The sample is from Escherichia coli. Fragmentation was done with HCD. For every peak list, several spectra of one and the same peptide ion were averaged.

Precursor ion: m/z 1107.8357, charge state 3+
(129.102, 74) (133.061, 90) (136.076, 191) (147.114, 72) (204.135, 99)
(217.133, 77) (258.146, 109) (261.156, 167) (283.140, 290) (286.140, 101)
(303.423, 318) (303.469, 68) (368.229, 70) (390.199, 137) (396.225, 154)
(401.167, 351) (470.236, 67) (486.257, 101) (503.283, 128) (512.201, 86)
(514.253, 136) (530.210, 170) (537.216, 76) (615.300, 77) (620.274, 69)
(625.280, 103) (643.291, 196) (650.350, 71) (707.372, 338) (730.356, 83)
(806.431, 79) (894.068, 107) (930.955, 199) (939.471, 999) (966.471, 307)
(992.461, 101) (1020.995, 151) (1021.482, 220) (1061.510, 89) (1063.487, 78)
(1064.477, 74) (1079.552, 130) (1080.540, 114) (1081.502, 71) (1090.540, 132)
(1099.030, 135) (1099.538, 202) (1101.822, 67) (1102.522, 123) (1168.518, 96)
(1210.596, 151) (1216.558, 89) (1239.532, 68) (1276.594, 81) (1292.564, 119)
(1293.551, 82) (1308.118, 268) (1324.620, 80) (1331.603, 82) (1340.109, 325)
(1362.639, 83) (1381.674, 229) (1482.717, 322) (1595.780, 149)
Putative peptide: GDIDLEPFVTHTM[+15.9949]SLDEINDAFDLM[+15.9949]HEGK
Est. probability: 90%
Not ruled out: nothing close
Explained intensity: 30%
Cleavages seen: 12 of 28
Protein's organism: Escherichia coli
Residues the ladder does not order: G1-I3, P7-V9, T10-I18, N19-D20, F22-D23, L24-M25, H26-E27
Assigned peaks:
m/z 147.114: y1
m/z 204.135: y2
m/z 470.236: y4
m/z 730.356: y6
m/z 992.461: y8
m/z 1063.487: y9
m/z 1292.564: y11
m/z 1168.518: y20++
m/z 1340.109: y23++
m/z 286.140: b3
m/z 401.167: b4
m/z 514.253: b5
m/z 643.291: b6
m/z 129.102: y1-H2O
m/z 1308.118: y23-CH4SO++
m/z 1331.603: y23-NH3++
m/z 625.280: b6-H2O
m/z 258.146: a3
m/z 486.257: a5
m/z 615.300: a6
m/z 1101.822: precursor-H2O+++
m/z 1064.477: y9 M+1
m/z 1293.551: y11 M+1